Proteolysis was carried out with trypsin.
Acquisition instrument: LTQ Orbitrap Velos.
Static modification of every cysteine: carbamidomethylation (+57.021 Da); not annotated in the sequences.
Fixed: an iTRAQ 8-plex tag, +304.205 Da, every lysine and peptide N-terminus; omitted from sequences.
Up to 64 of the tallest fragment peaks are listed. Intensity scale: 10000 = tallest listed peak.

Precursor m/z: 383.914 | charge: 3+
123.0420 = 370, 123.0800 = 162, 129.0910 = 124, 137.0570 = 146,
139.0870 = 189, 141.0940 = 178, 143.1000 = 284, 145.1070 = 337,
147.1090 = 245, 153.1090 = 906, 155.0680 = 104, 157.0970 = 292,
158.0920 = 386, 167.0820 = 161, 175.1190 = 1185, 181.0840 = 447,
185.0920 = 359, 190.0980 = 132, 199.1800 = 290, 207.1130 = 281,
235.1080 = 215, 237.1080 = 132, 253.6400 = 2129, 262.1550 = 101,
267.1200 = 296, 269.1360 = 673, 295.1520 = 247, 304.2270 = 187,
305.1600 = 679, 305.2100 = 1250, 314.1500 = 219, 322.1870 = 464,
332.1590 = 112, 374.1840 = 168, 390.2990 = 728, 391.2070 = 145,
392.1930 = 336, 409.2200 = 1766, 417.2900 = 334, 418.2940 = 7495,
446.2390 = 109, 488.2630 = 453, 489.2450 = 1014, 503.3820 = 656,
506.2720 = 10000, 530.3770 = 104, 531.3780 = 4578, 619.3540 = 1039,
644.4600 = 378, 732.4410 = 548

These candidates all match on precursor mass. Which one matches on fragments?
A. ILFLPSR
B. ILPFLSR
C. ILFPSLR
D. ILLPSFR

D, namely ILLPSFR. How many b and y ions does each candidate match? 6 for A, 6 for B, 5 for C and 10 for D.

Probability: 0.99
Fragment ions:
mz,ion
506.2720,y4
418.2940,b1
531.3780,b2
253.6400,y4++
409.2200,y3
305.2100,whole tag
175.1190,y1
619.3540,y5
489.2450,y4-NH3
390.2990,a1
305.1600,y2-NH3
503.3820,a2
732.4410,y6
322.1870,y2
488.2630,y4-H2O
158.0920,y1-NH3
644.4600,b3
185.0920,PS internal
392.1930,y3-NH3
157.0970,PS-CO internal
207.1130,SF-CO internal
314.1500,PSF-H2O internal
235.1080,SF internal
167.0820,PS-H2O internal
391.2070,y3-H2O
332.1590,PSF internal